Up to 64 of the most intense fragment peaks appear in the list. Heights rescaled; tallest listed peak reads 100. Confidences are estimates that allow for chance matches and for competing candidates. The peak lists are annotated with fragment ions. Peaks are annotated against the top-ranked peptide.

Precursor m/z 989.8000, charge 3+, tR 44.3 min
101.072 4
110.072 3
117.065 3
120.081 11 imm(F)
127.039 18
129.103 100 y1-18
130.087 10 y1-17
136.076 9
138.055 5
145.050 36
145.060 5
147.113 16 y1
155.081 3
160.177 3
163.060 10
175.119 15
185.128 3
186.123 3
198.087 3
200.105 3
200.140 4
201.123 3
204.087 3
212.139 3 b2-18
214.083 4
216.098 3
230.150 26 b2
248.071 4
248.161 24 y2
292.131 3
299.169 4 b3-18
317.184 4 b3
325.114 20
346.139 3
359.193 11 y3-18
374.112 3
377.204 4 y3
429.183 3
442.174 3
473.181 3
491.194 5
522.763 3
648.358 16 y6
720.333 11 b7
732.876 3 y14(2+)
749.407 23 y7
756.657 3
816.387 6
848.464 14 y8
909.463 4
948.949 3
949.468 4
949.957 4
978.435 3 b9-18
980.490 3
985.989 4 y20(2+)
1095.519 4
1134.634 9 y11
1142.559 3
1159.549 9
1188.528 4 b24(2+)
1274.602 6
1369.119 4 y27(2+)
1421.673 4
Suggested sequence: TKSC[Carbamidomethyl]SGVEFSTSGSSNTDTGKVTGTLETK at M+1 90%
Bonds covered: 13 of 28; Protein: Non-selective voltage-gated ion channel VDAC2 (VDAC2, P45880); Location: 44-72; Measured neutral mass: 2966.378 Da (M+1 peak); Order taken from the database: T1-K2, C4-V7, E8-F9, S10-S15, N16-D18, T19-K21, T25-L26

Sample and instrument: Source species: Homo sapiens. Conditions of this sample: material: primary fibroblasts; treatment: interleukin 1-beta; extract: cytoplasmic fraction; method: Q Exactive, data-dependent, label-free. Peptides were generated by digestion with trypsin. Fragmentation mode: HCD.